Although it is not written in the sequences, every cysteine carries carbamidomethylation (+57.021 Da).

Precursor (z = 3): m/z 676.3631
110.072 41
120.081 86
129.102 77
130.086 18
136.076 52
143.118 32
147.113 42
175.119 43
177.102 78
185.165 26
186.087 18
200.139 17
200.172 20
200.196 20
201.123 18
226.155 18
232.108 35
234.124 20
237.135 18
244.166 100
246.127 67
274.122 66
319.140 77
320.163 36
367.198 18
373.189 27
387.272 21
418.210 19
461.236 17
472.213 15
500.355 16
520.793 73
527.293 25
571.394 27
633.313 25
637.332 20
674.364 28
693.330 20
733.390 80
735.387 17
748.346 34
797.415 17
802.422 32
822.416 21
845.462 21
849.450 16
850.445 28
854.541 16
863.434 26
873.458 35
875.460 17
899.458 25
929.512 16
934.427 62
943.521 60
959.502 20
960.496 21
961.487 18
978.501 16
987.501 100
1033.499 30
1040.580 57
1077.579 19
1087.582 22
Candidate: LRQEFQANPPLPGAYTPK [confident]
Chemical formula: C93H143N25O26 | Mass error: +1.9 ppm | Cleavages seen: 9 of 17 | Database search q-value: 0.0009 | Organism: Tenebrio molitor | Observed mass: 2026.067 Da | Order not shown by the fragments: L1-E4, P10-L11, P12-T16
Peak annotations: 987.501 (b8+), 244.166 (y2+), 120.081 (imm. F), 733.390 (y7+), 129.102 (y1-H2O+), 520.793 (y10++), 246.127 (y4-NH3++), 943.521 (y9+), 1040.580 (y10+), 136.076 (imm. Y), 147.113 (y1+), 873.458 (b7+), 802.422 (b6+), 674.364 (b5+), 527.293 (b4+), 845.462 (a7+), 959.502 (a8+), 226.155 (y2-H2O+), 367.198 (y7++), 130.086 (y1-NH3+)

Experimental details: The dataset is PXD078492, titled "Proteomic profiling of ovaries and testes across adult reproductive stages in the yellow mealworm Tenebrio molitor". Sample from Tenebrio molitor. Proteins were cut into peptides with trypsin. Instrument = Q Exactive HF; fragmentation = HCD.